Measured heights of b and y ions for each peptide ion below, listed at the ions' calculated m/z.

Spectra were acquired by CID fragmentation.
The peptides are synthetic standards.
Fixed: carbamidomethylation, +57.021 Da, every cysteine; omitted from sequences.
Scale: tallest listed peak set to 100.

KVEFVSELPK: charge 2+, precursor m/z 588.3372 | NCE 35
228.1707	7	b2
244.1656	28	y2
357.2133	24	b3
486.2922	5	y4
504.2816	7	b4
524.2897	1	y9 2+
573.3243	26	y5
603.3501	13	b5
672.3926	22	y6
690.3821	3	b6
819.4247	61	b7
932.5088	51	b8
948.5037	100	y8
1029.5615	3	b9
1047.5721	80	y9

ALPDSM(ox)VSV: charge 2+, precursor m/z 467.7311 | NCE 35
185.1284	39	b2
205.1183	52	y2
282.1812	3	b3
304.1867	27	y3
397.2082	6	b4
451.2221	19	y4
484.2402	10	b5
538.2542	8	y5
631.2756	39	b6
653.2811	3	y6
730.3440	85	b7
750.3339	100	y7
817.3760	82	b8

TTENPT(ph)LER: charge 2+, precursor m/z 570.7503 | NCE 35
175.1190	11	y1
203.1026	21	b2
299.6335	2	y4 2+
304.1616	15	y2
332.1452	7	b3
348.1598	13	y5 2+
405.1813	3	y6 2+
417.2456	9	y3
446.1881	46	b4
469.7026	20	y7 2+
520.2264	12	y8 2+
543.2409	5	b5
598.2596	13	y4
695.3124	100	y5
724.2549	1	b6
809.3553	49	y6
837.3390	3	b7
938.3979	40	y7
966.3816	3	b8

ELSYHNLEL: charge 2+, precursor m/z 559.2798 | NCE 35
243.1339	23	b2
261.1445	9	y2
313.1689	1	y5 2+
372.6692	6	b6 2+
374.2286	1	y3
429.2112	4	b7 2+
438.2165	4	y7 2+
488.2715	2	y4
493.7325	100	b8 2+
494.7585	2	y8 2+
625.3304	2	y5
630.2882	1	b5
744.3311	5	b6
788.3937	2	y6
857.4152	20	b7
875.4258	15	y7
986.4578	24	b8